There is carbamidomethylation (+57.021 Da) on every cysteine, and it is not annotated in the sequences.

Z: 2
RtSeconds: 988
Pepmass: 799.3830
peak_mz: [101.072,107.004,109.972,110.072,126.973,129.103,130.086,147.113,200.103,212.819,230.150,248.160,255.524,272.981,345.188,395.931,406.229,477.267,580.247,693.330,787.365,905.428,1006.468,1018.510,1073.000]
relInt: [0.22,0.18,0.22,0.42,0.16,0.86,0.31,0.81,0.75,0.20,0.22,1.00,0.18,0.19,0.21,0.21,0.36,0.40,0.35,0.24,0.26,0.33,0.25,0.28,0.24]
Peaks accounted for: y1 +K at 147.113, y2 +T at 248.160, y4 +SA at 406.229, y5 +A at 477.267, y9 at 905.428, y10 +L at 1018.510, b2 +AQ at 200.103, b5 +QDH at 580.247, b6 +L at 693.330, b9 +NQA at 1006.468, y1-H2O at 129.103, y1-NH3 at 130.086, y2-H2O at 230.150, immonium Q at 101.072, immonium H at 110.072
First choice: AQQDHLNQADASATK
ID confidence: almost certain, 99%
Molecular formula: C64H104N22O26; Theoretical neutral mass: 1596.7492 Da; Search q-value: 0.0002; From protein: Protein Hook homolog 1 (Hook1, Q8BIL5); Species: Mus musculus; Measured neutral mass: 1596.751 Da

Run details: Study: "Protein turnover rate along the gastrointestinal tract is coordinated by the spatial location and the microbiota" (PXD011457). Taxonomy: Mus musculus. Sample conditions: fraction: SAX fraction pH 11. Proteolysis: trypsin. The technique used to fragment the peptides was HCD.